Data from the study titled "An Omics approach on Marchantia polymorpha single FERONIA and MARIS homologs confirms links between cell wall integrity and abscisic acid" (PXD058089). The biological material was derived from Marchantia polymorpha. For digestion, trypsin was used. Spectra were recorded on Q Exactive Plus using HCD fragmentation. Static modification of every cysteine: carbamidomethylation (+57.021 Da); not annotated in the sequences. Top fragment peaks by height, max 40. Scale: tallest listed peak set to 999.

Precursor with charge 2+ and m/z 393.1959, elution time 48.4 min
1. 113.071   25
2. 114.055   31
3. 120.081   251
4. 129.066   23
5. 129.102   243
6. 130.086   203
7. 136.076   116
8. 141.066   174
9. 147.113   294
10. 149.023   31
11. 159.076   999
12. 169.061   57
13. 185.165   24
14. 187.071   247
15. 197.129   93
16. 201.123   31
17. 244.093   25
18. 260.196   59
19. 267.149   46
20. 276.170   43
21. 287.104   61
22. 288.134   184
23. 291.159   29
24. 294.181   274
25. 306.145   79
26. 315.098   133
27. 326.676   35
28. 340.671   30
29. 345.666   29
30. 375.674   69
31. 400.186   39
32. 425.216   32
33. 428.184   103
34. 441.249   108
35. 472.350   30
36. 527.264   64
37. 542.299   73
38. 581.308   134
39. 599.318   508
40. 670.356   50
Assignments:
y1 147.11
y2 294.18
y3 441.25
y4 542.30
y5 599.32
y6 670.36
b2 187.07
b3 244.09
y1-H2O 129.10
y1-NH3 130.09
y2-H2O 276.17
y5-H2O 581.31
y5-H2O²⁺ 291.16
y6-H2O²⁺ 326.68
b2-H2O 169.06
a2 159.08
int AG 129.07
int GTF-H2O 288.13
int GTF 306.15
imm(F) 120.08
Candidate: DAGTFFK
Reliability: 99%
Modified residues: none; Formula: C37H52N8O11; Share of listed intensity explained: 76%; Cleavages seen: 6 of 6; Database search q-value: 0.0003; Residues whose order the peaks leave open: none